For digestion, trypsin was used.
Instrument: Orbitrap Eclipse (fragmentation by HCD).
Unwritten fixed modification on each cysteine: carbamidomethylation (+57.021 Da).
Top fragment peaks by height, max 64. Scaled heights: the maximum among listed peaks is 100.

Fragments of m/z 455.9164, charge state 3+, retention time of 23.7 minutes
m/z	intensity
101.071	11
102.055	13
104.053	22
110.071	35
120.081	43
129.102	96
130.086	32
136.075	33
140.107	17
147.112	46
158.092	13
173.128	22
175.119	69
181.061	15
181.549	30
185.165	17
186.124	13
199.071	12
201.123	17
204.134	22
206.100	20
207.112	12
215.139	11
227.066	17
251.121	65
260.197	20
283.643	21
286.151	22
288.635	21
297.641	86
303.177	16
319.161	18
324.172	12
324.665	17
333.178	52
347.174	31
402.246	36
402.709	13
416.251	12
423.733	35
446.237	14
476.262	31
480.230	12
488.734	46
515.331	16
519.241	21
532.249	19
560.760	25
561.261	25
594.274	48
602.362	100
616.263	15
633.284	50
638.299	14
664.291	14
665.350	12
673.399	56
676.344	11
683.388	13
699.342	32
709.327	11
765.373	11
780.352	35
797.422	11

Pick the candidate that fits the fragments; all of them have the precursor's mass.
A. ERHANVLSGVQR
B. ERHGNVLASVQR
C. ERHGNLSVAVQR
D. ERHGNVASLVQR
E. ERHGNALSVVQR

Best fit: D
Matches among the b and y ions: 4 for A, 9 for B, 7 for C, 11 for D and 7 for E.

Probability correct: 99%
Peaks accounted for: Q immonium (101.07), a1 (102.06), H immonium (110.07), y1-NH3 (158.09), y1 (175.12), b2 (286.15), b5-H2O^2+ (288.64), b5^2+ (297.64), y2 (303.18), b6^2+ (347.17), y3 (402.25), b4 (480.23), y4 (515.33), b5 (594.27), y5 (602.36), y6 (673.40)